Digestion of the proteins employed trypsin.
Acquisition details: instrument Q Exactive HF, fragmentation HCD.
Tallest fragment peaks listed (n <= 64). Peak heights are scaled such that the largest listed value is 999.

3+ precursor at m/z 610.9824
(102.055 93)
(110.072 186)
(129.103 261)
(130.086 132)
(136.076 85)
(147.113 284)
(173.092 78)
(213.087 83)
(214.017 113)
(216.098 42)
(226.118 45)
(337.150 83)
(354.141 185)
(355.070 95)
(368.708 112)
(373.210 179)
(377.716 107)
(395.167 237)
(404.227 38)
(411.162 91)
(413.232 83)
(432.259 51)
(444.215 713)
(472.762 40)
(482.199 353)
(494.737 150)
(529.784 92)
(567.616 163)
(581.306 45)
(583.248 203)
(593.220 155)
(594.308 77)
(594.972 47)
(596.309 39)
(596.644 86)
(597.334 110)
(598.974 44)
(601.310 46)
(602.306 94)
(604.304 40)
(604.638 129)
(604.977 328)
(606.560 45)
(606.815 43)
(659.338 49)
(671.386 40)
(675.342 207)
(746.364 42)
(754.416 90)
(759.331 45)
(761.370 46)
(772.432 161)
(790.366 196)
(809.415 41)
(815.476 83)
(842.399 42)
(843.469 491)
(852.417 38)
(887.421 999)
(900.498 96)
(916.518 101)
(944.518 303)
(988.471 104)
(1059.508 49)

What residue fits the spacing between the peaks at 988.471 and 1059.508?
Peak-to-peak difference 71.037; matches alanine (A), residue mass 71.037.

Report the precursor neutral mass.
1829.925 Da, calculated as (m/z − 1.00728) × 3.

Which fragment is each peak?
102.055 [E immonium] | 129.103 [y1-H2O+] | 130.086 [y1-NH3+] | 147.113 [y1+] | 173.092 [TA internal] | 213.087 [PD internal] | 377.716 [b7-H2O++] | 413.232 [b8-H2O++] | 432.259 [y3+] | 444.215 [y7++] | 472.762 [b9++] | 494.737 [y8++] | 604.977 [prec-H2O+++] | 671.386 [b6+] | 675.342 [y5+] | 754.416 [b7-H2O+] | 772.432 [b7+] | 790.366 [y6+] | 815.476 [a8+] | 843.469 [b8+] | 887.421 [y7+] | 916.518 [a9+] | 944.518 [b9+] | 988.471 [y8+] | 1059.508 [y9+]

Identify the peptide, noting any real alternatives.
SLRINSTATPDQDREK [0.99]

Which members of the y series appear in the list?
y1, y3, y5, y6, y7, y8 and y9.

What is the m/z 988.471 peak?
That peak, m/z 988.471, is y8+: the last 8 residues (TPDQDREK), charge 1+.

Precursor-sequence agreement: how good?
m/z calculated: 610.9817. Resulting error: +1.2 ppm.